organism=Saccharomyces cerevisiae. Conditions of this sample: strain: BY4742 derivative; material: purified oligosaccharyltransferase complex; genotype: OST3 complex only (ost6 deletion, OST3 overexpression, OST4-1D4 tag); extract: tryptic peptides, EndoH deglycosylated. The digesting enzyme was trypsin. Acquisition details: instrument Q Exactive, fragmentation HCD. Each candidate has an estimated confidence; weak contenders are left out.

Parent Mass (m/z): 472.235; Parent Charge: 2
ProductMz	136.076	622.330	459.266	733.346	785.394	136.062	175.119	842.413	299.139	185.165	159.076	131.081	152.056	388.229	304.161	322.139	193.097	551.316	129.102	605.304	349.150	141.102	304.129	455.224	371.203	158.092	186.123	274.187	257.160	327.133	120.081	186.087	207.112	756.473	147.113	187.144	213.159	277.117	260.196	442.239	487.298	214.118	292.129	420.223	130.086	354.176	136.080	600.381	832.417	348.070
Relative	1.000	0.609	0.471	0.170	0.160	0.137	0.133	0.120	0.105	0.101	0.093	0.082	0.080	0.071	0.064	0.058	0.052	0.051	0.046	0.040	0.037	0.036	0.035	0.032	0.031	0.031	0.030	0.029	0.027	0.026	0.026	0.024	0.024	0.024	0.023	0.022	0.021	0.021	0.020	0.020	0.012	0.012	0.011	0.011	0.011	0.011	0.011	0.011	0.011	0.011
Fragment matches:
131.08,a2
136.08,imm Y
158.09,y1-NH3
159.08,b2
175.12,y1
186.09,internal AN
186.12,internal NV-CO
214.12,internal NV
257.16,y2-NH3
274.19,y2
299.14,internal YY-CO
304.13,b3-H2O
322.14,b3
327.13,internal YY
349.15,internal YAN
371.20,y3-NH3
388.23,y3
442.24,y4-NH3
459.27,y4
605.30,y5-NH3
622.33,y5
785.39,y6
842.41,y7
Peptide call: TGYYANVR
Conf.: 0.99
Mods: none
Elemental formula: C42H62N12O13
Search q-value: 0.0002
Protein: Chitin synthase 1 (CHS1, P08004)
Taxon: Saccharomyces cerevisiae
Measured neutral mass: 942.455 Da
Order taken from the database: none